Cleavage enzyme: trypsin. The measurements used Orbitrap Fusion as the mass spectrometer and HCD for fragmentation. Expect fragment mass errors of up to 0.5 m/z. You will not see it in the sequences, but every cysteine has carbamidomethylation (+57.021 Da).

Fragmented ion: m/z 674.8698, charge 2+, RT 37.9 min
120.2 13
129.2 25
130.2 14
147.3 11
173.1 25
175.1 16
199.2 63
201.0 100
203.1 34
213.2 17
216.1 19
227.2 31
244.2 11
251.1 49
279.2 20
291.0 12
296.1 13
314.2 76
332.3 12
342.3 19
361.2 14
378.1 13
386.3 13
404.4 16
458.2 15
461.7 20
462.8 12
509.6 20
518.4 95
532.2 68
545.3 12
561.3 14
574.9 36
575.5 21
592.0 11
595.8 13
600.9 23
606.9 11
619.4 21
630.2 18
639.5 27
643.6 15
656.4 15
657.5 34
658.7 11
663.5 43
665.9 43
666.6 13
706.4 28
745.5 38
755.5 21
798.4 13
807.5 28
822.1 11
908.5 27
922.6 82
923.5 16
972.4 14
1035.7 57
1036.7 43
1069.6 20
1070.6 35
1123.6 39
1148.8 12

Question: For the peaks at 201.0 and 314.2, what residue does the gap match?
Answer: For a gap of 113.2, the match is leucine or isoleucine (L/I), with residue mass 113.1.

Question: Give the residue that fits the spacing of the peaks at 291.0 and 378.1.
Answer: The spacing comes out at 87.1. That corresponds to serine (S), residue mass 87.0.

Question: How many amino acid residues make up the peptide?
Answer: It has 13 residues.

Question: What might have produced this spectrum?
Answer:
- AEIIDTSKLSGSK (confidence 99%)

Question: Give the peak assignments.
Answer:
147.3 → y1 +K
291.0 → y3 +GS
378.1 → y4 +S
619.4 → y6 +KL
706.4 → y7 +S
807.5 → y8 +T
404.4 → y8++
922.6 → y9 +D
461.7 → y9++
1035.7 → y10 +I
518.4 → y10++
1148.8 → y11 +I
574.9 → y11++
639.5 → y12++ +E
201.0 → b2 +AE
314.2 → b3 +I
129.2 → y1-H2O
216.1 → y2-H2O
361.2 → y4-NH3
296.1 → b3-H2O
173.1 → a2
665.9 → precursor-H2O++
923.5 → y9 iso1
1036.7 → y10 iso1

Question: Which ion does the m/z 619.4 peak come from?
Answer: m/z 619.4 is y6: the last 6 residues (KLSGSK), charge 1+.

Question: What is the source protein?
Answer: Transcription elongation factor GreA (greA, A0A1S1P4F8), residues 74 to 86.

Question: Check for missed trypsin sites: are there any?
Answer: 1, C-terminal to K8.